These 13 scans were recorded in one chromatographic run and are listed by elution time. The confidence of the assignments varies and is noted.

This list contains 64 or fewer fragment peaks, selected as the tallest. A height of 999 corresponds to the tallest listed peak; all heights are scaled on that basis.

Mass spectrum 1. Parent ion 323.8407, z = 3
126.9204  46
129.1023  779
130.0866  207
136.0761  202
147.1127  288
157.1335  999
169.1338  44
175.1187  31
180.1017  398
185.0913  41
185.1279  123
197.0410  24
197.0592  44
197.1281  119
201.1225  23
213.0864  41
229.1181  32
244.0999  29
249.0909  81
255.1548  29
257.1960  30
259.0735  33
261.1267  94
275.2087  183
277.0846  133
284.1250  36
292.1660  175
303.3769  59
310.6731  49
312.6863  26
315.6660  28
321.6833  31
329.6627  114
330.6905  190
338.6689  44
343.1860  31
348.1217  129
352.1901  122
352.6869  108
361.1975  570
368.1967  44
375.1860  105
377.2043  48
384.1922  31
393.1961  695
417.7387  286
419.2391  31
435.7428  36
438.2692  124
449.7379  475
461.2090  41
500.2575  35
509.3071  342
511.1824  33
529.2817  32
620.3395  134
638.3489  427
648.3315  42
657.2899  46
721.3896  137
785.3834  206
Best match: no confident match
Neutral mass: 968.500 Da

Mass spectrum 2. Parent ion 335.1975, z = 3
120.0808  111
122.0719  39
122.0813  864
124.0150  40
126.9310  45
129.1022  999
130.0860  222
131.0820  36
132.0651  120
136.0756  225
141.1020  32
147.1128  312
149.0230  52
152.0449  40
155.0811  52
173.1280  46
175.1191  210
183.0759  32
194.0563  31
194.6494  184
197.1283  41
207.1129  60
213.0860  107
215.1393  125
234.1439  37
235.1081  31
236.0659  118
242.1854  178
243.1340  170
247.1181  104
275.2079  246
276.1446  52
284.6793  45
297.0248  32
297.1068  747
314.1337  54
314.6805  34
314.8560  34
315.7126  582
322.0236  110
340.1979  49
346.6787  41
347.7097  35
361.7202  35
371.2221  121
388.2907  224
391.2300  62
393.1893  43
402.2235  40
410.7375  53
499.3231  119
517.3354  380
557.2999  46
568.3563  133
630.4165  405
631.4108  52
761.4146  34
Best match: no confident match
Neutral mass: 1002.571 Da

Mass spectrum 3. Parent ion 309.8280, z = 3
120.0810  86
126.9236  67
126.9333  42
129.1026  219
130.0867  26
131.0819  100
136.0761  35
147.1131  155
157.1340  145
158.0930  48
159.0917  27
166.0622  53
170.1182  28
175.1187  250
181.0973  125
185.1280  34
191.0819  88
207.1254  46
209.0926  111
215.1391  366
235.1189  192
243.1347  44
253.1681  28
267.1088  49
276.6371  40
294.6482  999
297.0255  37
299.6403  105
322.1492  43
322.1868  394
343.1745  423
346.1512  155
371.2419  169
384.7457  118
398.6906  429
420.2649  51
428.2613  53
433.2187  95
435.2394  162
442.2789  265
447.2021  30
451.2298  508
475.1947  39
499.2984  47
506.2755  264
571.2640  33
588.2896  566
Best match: LEPHEFR
Conf.: 0.95
Precursor mass error: +1.2 ppm
Neutral mass: 926.462 Da
Identified fragments: Imm-F (120.0810) | y1-NH3 (158.0930) | y1 (175.1187) | internal-PH-CO (207.1254) | a2 (215.1391) | internal-PH (235.1189) | b2 (243.1347) | internal-HE (267.1088) | y4++ (294.6482) | y2 (322.1868) | y5++ (343.1745) | y6-H2O++ (398.6906) | y3-H2O (433.2187) | y3 (451.2298) | y4-NH3 (571.2640) | y4 (588.2896)

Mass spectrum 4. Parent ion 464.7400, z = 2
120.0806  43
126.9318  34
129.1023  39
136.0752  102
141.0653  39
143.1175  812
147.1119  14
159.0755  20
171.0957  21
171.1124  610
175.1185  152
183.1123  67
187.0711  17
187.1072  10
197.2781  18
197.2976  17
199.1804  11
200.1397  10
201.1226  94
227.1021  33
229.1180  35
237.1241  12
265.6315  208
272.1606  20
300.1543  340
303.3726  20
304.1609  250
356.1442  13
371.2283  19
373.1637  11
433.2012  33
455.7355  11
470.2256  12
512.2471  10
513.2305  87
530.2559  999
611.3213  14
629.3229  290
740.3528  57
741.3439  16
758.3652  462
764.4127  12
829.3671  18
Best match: GLEVPEER
Conf.: 0.98
Precursor mass error: -0.8 ppm
Neutral mass: 927.465 Da
Identified fragments: a2 (143.1175) | b2 (171.1124) | y1 (175.1185) | internal-EV-CO (201.1226) | internal-PE (227.1021) | internal-EV (229.1180) | y4++ (265.6315) | a3 (272.1606) | b3 (300.1543) | y2 (304.1609) | internal-PEE (356.1442) | y3 (433.2012) | parent-H2O++ (455.7355) | y4-H2O (512.2471) | y4-NH3 (513.2305) | y4 (530.2559) | y5 (629.3229) | y6-H2O (740.3528) | y6-NH3 (741.3439) | y6 (758.3652)

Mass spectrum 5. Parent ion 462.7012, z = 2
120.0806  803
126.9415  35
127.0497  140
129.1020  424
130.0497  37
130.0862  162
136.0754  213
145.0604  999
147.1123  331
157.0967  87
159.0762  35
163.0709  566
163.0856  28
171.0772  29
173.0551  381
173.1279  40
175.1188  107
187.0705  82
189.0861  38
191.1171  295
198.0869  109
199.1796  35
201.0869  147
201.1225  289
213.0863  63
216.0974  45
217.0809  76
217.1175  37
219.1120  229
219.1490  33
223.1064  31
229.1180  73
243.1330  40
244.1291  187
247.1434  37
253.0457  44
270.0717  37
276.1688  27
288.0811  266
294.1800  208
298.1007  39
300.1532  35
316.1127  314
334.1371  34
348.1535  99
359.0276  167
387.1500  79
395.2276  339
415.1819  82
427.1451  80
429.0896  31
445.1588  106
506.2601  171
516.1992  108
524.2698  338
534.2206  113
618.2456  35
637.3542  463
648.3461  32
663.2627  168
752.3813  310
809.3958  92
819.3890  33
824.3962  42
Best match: no reliable match
Neutral mass: 923.388 Da
A peptide near this m/z would explain some peaks: DGDLETFK/2 at m/z 462.72, with y1 (147.1123) | b2 (173.0551) | b3 (288.0811) | y2 (294.1800) | y3 (395.2276) | y4 (524.2698) | y5 (637.3542) | y6 (752.3813)

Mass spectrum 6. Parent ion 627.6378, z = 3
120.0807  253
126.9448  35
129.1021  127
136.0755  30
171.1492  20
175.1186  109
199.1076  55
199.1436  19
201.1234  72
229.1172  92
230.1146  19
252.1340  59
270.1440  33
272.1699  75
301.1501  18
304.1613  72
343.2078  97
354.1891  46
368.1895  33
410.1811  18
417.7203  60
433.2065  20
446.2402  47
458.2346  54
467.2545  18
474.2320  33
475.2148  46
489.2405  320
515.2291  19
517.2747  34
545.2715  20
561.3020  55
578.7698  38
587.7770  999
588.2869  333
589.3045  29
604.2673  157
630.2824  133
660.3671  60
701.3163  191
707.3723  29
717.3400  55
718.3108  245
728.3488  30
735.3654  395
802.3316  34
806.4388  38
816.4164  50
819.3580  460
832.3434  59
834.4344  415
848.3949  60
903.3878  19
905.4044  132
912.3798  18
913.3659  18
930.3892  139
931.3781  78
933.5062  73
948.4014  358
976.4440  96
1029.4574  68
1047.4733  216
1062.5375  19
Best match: unassigned
Neutral mass: 1879.892 Da

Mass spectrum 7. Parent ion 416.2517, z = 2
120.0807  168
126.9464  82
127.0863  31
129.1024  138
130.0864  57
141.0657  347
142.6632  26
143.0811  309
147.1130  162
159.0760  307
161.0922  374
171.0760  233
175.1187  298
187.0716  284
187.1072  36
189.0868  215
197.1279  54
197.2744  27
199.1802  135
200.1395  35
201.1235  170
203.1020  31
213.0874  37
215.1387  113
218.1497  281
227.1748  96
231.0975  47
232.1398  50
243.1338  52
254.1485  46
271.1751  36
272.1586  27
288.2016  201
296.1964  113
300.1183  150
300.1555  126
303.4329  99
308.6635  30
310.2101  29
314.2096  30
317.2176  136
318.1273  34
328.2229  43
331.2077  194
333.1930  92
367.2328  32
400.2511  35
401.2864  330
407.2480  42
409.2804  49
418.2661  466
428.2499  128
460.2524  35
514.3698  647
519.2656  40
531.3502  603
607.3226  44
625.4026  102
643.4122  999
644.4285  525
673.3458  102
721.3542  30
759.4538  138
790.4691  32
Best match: none found
Neutral mass: 830.489 Da

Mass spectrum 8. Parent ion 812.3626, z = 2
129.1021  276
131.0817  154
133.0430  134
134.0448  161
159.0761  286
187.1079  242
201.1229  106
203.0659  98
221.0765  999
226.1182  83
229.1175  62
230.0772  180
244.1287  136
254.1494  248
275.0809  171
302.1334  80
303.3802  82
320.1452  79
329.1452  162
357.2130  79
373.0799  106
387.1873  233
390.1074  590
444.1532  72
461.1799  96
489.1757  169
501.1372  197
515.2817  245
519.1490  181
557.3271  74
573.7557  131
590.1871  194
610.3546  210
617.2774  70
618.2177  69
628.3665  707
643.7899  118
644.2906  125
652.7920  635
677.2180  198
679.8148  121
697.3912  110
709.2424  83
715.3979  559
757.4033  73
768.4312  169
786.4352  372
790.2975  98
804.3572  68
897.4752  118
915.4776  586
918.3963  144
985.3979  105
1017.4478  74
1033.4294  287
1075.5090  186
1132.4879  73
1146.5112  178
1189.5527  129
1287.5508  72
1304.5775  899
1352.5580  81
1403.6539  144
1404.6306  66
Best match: no peptide assigned
Neutral mass: 1622.711 Da

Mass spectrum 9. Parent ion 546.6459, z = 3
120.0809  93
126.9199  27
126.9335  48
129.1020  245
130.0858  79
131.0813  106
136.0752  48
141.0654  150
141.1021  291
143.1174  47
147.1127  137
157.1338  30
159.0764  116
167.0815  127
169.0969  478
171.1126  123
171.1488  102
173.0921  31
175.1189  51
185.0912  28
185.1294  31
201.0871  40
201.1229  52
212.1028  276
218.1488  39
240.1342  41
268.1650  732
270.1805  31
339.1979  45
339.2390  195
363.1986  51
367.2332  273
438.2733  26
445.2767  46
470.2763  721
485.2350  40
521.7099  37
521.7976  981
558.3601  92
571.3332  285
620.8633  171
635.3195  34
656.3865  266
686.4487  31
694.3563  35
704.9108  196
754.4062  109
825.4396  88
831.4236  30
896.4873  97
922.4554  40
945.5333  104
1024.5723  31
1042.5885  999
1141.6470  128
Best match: no confident match
Neutral mass: 1636.916 Da

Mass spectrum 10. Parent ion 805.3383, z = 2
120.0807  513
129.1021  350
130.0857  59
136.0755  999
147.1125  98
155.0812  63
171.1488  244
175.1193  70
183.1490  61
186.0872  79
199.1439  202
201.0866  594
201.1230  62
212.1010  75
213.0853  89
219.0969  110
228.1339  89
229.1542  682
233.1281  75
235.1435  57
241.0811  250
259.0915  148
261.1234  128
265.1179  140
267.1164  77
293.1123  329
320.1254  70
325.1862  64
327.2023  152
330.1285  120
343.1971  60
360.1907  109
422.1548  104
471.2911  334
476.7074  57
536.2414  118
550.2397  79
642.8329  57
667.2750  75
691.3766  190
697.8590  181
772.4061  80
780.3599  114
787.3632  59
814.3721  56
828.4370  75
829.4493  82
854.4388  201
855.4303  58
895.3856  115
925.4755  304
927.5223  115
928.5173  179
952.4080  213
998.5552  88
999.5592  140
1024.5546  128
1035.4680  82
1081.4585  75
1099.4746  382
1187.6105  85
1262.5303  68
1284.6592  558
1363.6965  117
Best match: M[Oxidation]FKDEIDGFYEEA
Conf.: 0.85
Precursor mass error: -2.1 ppm
Neutral mass: 1608.662 Da
Identified fragments: Imm-F (120.0807) | Imm-Y (136.0755) | y2-H2O (201.0866) | y2 (219.0969) | a2 (267.1164) | internal-DGF (320.1254) | y3-H2O (330.1285) | internal-YEE (422.1548) | b8++ (476.7074) | b9++ (550.2397) | b5 (667.2750) | b6 (780.3599) | b7 (895.3856) | b8 (952.4080) | b9-H2O (1081.4585) | b9 (1099.4746) | b10 (1262.5303)

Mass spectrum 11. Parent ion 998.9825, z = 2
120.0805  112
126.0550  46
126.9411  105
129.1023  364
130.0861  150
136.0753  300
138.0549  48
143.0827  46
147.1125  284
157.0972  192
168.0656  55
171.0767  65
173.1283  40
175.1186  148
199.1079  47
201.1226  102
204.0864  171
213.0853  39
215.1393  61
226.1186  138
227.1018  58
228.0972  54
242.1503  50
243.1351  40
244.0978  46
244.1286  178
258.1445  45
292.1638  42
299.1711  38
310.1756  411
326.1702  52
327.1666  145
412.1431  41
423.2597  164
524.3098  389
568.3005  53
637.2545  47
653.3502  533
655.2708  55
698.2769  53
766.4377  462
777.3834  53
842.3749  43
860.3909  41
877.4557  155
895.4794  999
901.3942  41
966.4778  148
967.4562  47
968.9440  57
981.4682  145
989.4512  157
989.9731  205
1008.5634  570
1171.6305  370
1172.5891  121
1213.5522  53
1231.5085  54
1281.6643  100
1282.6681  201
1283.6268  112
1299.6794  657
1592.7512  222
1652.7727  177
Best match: unassigned
Neutral mass: 1995.950 Da

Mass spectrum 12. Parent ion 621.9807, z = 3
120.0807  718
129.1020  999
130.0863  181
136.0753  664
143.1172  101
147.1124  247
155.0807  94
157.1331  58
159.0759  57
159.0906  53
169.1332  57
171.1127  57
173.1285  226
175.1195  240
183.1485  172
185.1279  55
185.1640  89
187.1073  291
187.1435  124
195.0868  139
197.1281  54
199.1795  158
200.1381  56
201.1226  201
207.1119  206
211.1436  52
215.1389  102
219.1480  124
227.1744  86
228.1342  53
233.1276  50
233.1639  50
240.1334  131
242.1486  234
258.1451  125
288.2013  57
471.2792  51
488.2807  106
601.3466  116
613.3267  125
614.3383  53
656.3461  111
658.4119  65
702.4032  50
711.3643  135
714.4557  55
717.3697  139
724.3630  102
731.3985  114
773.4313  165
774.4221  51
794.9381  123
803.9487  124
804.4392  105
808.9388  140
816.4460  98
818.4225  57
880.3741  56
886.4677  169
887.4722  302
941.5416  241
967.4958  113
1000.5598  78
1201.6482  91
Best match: no peptide assigned
Neutral mass: 1862.920 Da

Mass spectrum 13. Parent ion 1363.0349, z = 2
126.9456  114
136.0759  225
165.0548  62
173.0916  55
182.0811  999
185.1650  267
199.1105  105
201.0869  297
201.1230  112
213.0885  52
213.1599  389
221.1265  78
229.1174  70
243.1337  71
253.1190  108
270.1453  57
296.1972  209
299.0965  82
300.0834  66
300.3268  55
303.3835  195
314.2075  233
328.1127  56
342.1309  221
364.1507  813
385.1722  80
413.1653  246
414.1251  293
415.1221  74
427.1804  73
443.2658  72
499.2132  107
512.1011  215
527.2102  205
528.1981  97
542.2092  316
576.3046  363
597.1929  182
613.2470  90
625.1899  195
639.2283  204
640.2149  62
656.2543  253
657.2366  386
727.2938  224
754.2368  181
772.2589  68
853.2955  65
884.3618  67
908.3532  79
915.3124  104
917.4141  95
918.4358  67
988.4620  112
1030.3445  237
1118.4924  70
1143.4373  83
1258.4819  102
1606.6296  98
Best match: no reliable match
Neutral mass: 2724.055 Da

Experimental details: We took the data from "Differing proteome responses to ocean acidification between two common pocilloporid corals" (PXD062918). The biological material was derived from Stylophora pistillata. Sample conditions: material: whole body tissue; treatment: seawater pCO2 ~940 ppm; time: 62 days; medium: seawater at 28 C; method: Q Exactive HF, label-free. Proteolytic enzyme: trypsin. Tandem mass spectra were obtained by HCD.